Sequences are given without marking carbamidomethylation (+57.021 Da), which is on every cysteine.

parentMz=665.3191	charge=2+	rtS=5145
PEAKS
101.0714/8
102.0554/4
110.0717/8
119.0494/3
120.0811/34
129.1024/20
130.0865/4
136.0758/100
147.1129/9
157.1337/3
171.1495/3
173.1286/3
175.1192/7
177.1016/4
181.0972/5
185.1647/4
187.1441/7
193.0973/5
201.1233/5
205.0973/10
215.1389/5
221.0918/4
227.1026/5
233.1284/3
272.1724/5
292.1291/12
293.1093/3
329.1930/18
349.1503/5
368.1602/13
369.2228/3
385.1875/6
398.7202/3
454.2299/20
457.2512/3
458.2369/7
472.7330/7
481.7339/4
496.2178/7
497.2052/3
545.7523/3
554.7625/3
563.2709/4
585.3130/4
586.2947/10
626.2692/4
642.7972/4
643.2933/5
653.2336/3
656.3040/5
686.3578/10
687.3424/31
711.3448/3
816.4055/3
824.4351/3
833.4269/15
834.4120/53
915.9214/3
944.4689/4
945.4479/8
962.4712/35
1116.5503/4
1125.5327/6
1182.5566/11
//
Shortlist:
1) FGYQFTQQ[Deamidated]GPR - leaning
2) FGYQFTQ[Deamidated]QGPR - doubtful
The doubt is over which residue is modified.
From protein: Tropomodulin-3 (TMOD3, Q9NYL9)
Position in protein: 318-328
Taxon: Homo sapiens
Precursor neutral mass: 1328.624 Da
Peak identities, taking the likeliest candidate: immonium Y at 136.0758, y7 at 834.4120, y8 at 962.4712, immonium F at 120.0811, y6 at 687.3424, y3 at 329.1930, b3 at 368.1602, int(YQ) at 292.1291, y10 at 1182.5566, b2 at 205.0973, y5 at 586.2947, y8-NH3 at 945.4479, immonium Q at 101.0714, b4 at 496.2178, y1 at 175.1192, y8-H2O^2+ at 472.7330, y4 at 458.2369, y9 at 1125.5327, y2 at 272.1724, precursor-H2O^2+ at 656.3040, int(GY-CO) at 193.0973, int(GYQ) at 349.1503, b5 at 643.2933, y9^2+ at 563.2709, int(GY) at 221.0918, y8^2+ at 481.7339, a2 at 177.1016, y7-H2O at 816.4055, y9-NH3^2+ at 554.7625

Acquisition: Sample from Homo sapiens. Recorded for this sample: material: glioblastoma cell line cells. These are HCD spectra.